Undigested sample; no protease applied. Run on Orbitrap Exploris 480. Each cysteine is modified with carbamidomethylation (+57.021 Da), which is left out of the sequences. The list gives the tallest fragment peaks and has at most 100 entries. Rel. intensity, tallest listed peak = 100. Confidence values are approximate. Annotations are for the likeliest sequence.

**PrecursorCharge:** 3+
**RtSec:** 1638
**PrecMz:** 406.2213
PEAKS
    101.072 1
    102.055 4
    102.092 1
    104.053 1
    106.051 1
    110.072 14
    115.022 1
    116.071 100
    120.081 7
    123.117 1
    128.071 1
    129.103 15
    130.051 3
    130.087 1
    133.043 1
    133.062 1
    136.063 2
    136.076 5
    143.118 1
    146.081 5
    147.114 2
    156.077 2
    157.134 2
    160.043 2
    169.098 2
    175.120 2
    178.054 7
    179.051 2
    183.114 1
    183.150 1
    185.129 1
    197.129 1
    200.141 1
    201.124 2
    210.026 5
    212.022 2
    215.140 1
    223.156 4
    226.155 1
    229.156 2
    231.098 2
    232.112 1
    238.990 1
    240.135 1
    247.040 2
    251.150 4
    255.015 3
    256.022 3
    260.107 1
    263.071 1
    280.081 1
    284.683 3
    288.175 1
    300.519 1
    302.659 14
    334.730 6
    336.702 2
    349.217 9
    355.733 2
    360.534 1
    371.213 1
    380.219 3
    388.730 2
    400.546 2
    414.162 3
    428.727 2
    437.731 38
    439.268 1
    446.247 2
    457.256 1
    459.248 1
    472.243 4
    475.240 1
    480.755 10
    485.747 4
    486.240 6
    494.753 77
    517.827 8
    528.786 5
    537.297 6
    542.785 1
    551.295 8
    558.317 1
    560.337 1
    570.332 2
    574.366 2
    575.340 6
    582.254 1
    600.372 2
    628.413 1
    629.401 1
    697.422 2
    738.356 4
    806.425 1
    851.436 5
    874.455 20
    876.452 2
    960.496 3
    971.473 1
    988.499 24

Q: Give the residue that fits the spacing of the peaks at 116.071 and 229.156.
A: For a gap of 113.085, the match is leucine or isoleucine (L/I), with residue mass 113.084.

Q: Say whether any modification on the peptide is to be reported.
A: No, none to report.

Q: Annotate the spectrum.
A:
m/z 116.071: y1+ +P
m/z 229.156: y2+ +L
m/z 360.534: y10+++
m/z 251.150: b2+ +HI
m/z 575.340: b5+ +RPA
m/z 288.175: b5++
m/z 336.702: b6++ +P
m/z 380.219: b7++ +S
m/z 874.455: b8+ +D
m/z 437.731: b8++
m/z 988.499: b9+ +N
m/z 494.753: b9++
m/z 551.295: b10++ +L
m/z 475.240: y9-NH3++
m/z 558.317: b5-NH3+
m/z 371.213: b7-H2O++
m/z 428.727: b8-H2O++
m/z 971.473: b9-NH3+
m/z 485.747: b9-H2O++
m/z 486.240: b9-NH3++
m/z 542.785: b10-NH3++
m/z 223.156: a2+
m/z 400.546: precursor-NH3+++
m/z 169.098: internal PA
m/z 414.162: internal PSDN
m/z 582.254: internal PAPSDN
m/z 110.072: H immonium

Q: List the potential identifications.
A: HIRPAPSDNLP
Posterior probability: 0.99